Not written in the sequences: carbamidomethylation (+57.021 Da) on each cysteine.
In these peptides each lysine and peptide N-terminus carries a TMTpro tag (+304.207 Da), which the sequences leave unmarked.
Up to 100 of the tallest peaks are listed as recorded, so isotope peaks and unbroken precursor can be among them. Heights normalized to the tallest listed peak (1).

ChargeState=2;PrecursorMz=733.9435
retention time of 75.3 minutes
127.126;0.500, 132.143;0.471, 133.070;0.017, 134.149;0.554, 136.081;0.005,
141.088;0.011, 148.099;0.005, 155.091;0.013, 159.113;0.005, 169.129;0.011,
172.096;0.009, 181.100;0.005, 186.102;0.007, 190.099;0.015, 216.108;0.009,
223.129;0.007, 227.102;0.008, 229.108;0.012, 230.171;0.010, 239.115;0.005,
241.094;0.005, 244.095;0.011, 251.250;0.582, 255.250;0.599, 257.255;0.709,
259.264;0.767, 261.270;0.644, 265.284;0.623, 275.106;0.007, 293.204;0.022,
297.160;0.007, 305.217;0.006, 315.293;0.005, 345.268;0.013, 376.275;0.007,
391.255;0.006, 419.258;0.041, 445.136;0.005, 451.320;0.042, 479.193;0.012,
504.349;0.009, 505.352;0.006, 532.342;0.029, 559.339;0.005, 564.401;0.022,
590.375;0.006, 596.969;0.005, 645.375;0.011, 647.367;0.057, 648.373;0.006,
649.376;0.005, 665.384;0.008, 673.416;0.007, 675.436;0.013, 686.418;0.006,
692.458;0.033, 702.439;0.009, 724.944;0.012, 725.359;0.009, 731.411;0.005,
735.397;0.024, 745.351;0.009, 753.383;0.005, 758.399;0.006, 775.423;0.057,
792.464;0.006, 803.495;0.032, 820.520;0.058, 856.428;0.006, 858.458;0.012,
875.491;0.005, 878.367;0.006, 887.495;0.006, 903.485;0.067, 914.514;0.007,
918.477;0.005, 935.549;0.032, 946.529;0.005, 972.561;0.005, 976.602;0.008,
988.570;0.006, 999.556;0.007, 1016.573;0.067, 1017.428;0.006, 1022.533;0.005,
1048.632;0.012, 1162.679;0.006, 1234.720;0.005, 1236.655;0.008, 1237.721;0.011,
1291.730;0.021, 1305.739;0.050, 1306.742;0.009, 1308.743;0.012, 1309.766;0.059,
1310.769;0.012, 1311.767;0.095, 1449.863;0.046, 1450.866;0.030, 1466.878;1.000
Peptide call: NIDQQIK (confidence 0.90)
Mods: only the fixed ones
Calculated mass: 1465.8750 Da
Precursor mass error: -1.7 ppm
Stretches of unproven order: none
Labelled peaks: tag reporter (127.126) | tag reporter (132.143) | tag reporter (134.149) | tag ion (305.217) | b1 (419.258) | y1 (451.320) | a2 (504.349) | a2 isotope (505.352) | b2 (532.342) | y2 (564.401) | b3 (647.367) | b3 isotope (648.373) | b3 2nd isotope (649.376) | y3-17 (675.436) | y3 (692.458) | precursor-18^2 (724.944) | b4-17 (758.399) | b4 (775.423) | y4-17 (803.495) | y4 (820.520) | a5 (875.491) | b5 (903.485) | y5 (935.549) | a6 (988.570) | b6 (1016.573) | y6 (1048.632) | precursor (1466.878)

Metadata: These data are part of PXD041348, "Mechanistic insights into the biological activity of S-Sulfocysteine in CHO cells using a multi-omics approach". The sample originates from Cricetulus griseus. Recorded for this sample: run type: fraction series; strain: CHO-K1 GS; material: cells; extract: tryptic peptides, high pH reversed-phase fraction; fraction: fraction 3. The peptides result from digestion with trypsin. Instrument | timsTOF Pro.